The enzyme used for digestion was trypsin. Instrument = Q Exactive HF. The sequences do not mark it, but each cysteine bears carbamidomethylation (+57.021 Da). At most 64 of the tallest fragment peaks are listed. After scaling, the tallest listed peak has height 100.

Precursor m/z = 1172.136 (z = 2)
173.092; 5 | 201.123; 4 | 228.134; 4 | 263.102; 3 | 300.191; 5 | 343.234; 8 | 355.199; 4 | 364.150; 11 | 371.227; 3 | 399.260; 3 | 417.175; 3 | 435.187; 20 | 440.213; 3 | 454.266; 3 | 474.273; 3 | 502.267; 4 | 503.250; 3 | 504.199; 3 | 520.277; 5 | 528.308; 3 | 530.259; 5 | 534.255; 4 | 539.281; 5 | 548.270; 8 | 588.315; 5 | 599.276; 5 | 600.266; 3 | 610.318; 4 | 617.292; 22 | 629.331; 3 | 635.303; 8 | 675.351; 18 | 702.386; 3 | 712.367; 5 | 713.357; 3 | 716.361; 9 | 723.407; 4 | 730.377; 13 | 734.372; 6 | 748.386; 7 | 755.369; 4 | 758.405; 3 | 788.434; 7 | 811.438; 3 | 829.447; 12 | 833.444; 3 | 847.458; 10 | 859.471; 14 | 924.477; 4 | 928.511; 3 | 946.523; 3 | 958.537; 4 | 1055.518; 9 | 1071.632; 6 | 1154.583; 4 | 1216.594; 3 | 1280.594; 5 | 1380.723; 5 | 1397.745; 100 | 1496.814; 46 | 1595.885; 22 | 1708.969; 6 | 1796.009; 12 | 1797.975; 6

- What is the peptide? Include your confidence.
  - ATFDISLVVPNDLVALSNMPVK (99%)

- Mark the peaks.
  343.23 = y3, 474.27 = y4, 588.32 = y5, 675.35 = y6, 788.43 = y7, 859.47 = y8, 958.54 = y9, 1071.63 = y10, 1397.75 = y13, 1496.81 = y14, 1595.89 = y15, 1708.97 = y16, 1796.01 = y17, 173.09 = b2, 435.19 = b4, 548.27 = b5, 635.30 = b6, 748.39 = b7, 847.46 = b8, 946.52 = b9, 1380.72 = y13-NH3, 417.18 = b4-H2O, 530.26 = b5-H2O, 617.29 = b6-H2O, 730.38 = b7-H2O, 829.45 = b8-H2O, 928.51 = b9-H2O, 520.28 = a5, 201.12 = internal-IS, 263.10 = internal-FD, 300.19 = internal-SLV, 364.15 = internal-TFD, 371.23 = internal-VALS, 399.26 = internal-SLVV, 440.21 = internal-PNDL, 539.28 = internal-PNDLV, 610.32 = internal-PNDLVA

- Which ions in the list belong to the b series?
  b2, b4, b5, b6, b7, b8 and b9.